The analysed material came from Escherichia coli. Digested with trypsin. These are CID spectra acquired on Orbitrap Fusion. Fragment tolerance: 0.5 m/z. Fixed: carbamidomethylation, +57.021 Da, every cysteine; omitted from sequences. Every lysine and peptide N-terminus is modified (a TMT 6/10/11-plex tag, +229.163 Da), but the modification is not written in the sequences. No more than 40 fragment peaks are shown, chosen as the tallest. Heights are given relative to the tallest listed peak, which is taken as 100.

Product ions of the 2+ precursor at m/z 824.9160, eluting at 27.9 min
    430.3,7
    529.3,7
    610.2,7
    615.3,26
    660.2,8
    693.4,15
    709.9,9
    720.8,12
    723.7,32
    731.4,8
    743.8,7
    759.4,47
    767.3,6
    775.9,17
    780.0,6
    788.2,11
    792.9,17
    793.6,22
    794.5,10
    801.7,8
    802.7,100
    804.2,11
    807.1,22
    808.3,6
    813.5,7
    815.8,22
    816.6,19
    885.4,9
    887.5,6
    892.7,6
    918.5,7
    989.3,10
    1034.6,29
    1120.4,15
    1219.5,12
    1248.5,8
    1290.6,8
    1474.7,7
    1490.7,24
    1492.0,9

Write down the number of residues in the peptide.
Length: 13 residues.

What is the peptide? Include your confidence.
EAVMAGMDITPER
Certainty: firm

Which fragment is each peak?
ion	m/z
y5	615.3
y8	918.5
y9	989.3
y10	1120.4
y11	1219.5
y11²⁺	610.2
y12	1290.6
b2	430.3
b3	529.3
b4	660.2
b5	731.4
b8	1034.6
b10	1248.5
b12	1474.7
prec-H2O²⁺	815.8

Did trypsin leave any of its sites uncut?
Zero missed sites.

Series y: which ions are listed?
y5, y8, y9, y10, y11 and y12.

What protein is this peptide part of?
Putative ABC transporter arginine-binding protein 2 (artI, P30859), residues 82 to 94.

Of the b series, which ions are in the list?
b2, b3, b4, b5, b8, b10 and b12.